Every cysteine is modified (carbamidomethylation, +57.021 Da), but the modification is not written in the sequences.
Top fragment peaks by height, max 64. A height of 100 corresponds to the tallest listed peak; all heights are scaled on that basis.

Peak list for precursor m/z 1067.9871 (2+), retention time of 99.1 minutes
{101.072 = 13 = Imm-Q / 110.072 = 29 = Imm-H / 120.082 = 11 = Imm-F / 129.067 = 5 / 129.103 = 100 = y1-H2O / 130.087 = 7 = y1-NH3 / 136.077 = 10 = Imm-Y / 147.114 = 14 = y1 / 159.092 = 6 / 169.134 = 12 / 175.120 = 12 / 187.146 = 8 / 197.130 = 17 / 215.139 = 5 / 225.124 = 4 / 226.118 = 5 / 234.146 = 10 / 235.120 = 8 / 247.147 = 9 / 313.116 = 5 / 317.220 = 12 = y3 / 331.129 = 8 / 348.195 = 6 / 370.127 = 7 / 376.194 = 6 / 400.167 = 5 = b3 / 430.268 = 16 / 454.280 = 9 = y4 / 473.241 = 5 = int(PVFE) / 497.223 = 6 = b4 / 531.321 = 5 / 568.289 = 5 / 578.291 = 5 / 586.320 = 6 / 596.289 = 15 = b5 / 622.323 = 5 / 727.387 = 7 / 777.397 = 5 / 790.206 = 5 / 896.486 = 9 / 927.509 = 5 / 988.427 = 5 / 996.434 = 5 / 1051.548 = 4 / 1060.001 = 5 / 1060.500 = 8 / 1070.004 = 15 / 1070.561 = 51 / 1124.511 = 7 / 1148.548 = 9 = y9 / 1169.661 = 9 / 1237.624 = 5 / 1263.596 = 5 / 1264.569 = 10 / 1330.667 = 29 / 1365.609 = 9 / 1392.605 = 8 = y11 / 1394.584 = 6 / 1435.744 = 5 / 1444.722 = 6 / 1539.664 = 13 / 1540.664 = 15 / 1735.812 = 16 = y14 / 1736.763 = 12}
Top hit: (pyro)-QCKPVFEDYEECLHGLK, probability 0.99
PTMs: cyclisation to pyroglutamate on the N-terminus
Chemical formula: C94H139N23O30S2
Calculated monoisotopic mass: 2133.9500 Da
Precursor error: +4.5 ppm
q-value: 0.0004
Neutral mass: 2133.960 Da
Order taken from the database: Q1-K3, E7-D8, Y9-L13, G15-L16

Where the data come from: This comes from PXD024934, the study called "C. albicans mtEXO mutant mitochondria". Organism(s): Candida albicans. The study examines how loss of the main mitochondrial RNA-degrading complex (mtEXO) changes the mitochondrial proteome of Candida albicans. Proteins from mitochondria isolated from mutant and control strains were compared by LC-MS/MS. For digestion, trypsin was used. Acquisition details: instrument LTQ Orbitrap Elite, fragmentation HCD.